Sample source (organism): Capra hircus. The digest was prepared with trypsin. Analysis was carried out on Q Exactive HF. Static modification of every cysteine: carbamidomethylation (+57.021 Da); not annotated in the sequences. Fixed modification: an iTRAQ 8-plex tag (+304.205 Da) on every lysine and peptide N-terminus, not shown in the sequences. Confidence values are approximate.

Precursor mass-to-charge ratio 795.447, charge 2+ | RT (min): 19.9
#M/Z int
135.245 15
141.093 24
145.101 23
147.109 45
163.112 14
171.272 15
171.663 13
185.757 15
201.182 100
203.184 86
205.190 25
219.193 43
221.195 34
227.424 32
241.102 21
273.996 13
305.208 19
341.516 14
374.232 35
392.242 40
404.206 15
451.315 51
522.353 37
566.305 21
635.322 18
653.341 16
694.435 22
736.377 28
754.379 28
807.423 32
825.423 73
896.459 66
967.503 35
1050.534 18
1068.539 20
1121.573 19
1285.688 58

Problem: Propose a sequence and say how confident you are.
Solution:
  SSSSTAAATAK	99%

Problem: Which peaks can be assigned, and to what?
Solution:
y1	451.315
y2	522.353
y4	694.435
b1	392.242
b3	566.305
b4	653.341
b5	754.379
b6	825.423
b7	896.459
b8	967.503
b9	1068.539
y5-H2O 2+	374.232
b4-H2O	635.322
b5-H2O	736.377
b9-H2O	1050.534
b10-H2O	1121.573

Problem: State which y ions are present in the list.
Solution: y1, y2 and y4.

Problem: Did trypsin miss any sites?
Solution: No site was missed.